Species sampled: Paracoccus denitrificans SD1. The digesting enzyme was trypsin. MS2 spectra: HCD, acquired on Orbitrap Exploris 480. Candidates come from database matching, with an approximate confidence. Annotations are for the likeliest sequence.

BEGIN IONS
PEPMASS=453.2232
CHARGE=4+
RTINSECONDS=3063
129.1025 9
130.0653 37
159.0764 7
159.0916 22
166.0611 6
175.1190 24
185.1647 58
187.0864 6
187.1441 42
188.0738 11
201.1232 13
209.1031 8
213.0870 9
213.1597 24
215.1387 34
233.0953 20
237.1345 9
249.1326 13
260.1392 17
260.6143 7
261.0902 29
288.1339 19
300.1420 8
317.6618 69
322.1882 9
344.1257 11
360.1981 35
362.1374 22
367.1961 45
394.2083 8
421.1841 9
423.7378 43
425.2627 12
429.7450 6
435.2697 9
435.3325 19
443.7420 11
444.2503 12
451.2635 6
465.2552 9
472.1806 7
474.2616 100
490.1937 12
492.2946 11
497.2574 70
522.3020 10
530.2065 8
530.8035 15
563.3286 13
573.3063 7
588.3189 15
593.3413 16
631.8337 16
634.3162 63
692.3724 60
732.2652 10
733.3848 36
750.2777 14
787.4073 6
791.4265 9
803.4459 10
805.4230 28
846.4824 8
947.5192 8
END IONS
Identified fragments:
| m/z | ion |
|---|---|
| 175.1190 | y1 +R |
| 360.1981 | y3 +GQ |
| 497.2574 | y4 +H |
| 249.1326 | y4^2 |
| 634.3162 | y5 +H |
| 317.6618 | y5^2 |
| 733.3848 | y6 +V |
| 367.1961 | y6^2 |
| 423.7378 | y7^2 +L |
| 947.5192 | y8 +T |
| 474.2616 | y8^2 |
| 530.8035 | y9^2 +I |
| 588.3189 | y10^2 +D |
| 631.8337 | y11^2 +S |
| 261.0902 | b2 +ME |
| 362.1374 | b3 +T |
| 750.2777 | b6 +WSD |
| 465.2552 | y8-H2O^2 |
| 344.1257 | b3-H2O |
| 530.2065 | b4-H2O |
| 732.2652 | b6-H2O |
| 233.0953 | a2 |
| 185.1647 | int LV-CO |
| 187.1441 | int IT-CO |
| 213.1597 | int LV |
| 215.1387 | int IT |
| 237.1345 | int VH |
| 260.1392 | int TW-CO |
| 288.1339 | int TW |
| 451.2635 | int TLVH |
| 490.1937 | int TWSD |
| 159.0916 | imm W |
Likeliest peptide: METWSDITLVHHGQR, probability 99%
Chemical formula: C78H120N24O24S; Theoretical neutral mass: 1808.8628 Da; Intensity explained: 70%; Protein's organism: Paracoccus denitrificans; Stretches of unproven order: M1-E2, G13-Q14